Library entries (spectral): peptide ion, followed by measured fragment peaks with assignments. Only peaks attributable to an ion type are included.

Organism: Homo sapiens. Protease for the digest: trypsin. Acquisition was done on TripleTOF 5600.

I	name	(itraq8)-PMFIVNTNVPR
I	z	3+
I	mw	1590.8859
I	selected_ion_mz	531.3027
No.	Ion m/z	INTENSITY	annotation
1	175.118	255	y1
2	216.097	258	internal NT
3	255.146	348	y2-NH3
4	272.172	519	y2
5	371.241	127	y3
6	485.290	156	y4
7	505.305	301	a2
8	533.304	966	b2
9	586.331	377	y5
10	652.380	385	a3
11	680.373	999	b3
12	682.355	209	y6-H2O
13	683.350	279	y6-NH3
14	700.373	966	y6
15	793.450	272	b4
16	799.442	600	y7
END
How sure: 99%

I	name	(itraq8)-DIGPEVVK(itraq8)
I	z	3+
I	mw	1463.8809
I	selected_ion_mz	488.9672
No.	Ion m/z	INTENSITY	annotation
1	127.086	48	internal GP-CO
2	155.083	70	internal GP
3	227.104	212	internal PE
4	305.213	107	cleaved tag
5	326.173	49	internal PEV
6	420.238	632	b1
7	451.316	999	y1
8	533.326	220	b2
9	550.386	374	y2
10	590.346	519	b3
11	649.455	96	y3
12	816.438	339	b5
13	915.496	85	b6
END
How sure: 99%

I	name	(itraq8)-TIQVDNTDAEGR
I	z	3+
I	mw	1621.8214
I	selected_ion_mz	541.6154
No.	Ion m/z	INTENSITY	annotation
1	112.088	165	imm R-NH3
2	158.092	466	y1-NH3
3	175.121	345	y1
4	232.145	496	y2
5	305.215	262	cleaved tag
6	406.254	676	b1
7	432.219	547	y4
8	501.336	206	b2-H2O
9	519.338	803	b2
10	647.402	999	b3
11	762.337	221	y7
12	877.372	192	y8
END
How sure: 99%